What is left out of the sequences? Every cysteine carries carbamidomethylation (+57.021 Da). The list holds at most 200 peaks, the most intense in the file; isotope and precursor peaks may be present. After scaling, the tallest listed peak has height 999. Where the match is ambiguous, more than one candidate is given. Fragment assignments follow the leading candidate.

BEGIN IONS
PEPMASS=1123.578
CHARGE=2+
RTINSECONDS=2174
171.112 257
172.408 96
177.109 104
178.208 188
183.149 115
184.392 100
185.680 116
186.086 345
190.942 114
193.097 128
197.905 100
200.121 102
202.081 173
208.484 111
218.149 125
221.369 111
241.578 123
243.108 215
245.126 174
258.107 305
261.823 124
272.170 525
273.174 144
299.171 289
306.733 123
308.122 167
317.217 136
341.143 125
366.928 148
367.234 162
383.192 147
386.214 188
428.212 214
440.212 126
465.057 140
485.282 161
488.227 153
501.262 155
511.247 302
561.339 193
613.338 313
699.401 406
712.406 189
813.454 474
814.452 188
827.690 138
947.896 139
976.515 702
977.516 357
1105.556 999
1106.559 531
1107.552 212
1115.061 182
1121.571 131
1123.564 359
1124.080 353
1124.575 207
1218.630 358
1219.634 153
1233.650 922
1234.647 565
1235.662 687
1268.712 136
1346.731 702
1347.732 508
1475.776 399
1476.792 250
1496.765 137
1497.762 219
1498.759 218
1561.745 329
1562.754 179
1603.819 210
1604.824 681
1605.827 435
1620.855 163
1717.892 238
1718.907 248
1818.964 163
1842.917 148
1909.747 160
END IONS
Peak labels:
mz,ion
1105.556,y9+
1233.650,y10+
976.515,y8+
1346.731,y11+
1604.824,y13+
1234.647,y10+ isotope
1106.559,y9+ isotope
272.170,y2+
1347.732,y11+ isotope
813.454,y7+
1605.827,y13+ isotope
1475.776,y12+
977.516,y8+ isotope
613.338,y5+
258.107,int(QE)
511.247,b5-H2O+
299.171,b3+
171.112,b2+
1476.792,y12+ isotope
1718.907,y14+ isotope
1717.892,y14+
428.212,b4+
712.406,y6+
386.214,y3+
814.452,y7+ isotope
1115.061,p-NH3++
1818.964,y15+
485.282,y4+
273.174,y2+ isotope
Call: AVQETIEQ(+0.98)LKEYTVQVNPR (0.99)
PTMs: deamidation on Q8; Formula: C98H160N26O34; Monoisotopic mass: 2245.1590 Da; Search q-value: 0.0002; Source protein: Putative cysteine ligase BshC (bshC, A5F9Z4); Observed mass: 2245.141 Da; Residues the ladder does not order: A1-V2, P18-R19

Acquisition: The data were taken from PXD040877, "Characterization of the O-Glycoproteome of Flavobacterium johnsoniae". The specimen is from Flavobacterium johnsoniae UW101. Experimental condition: strain: UW101; material: soluble fraction; extract: SDS-PAGE gel bands, trypsin digest. Digestion enzyme: trypsin. Instrument for these spectra: Orbitrap Fusion Lumos.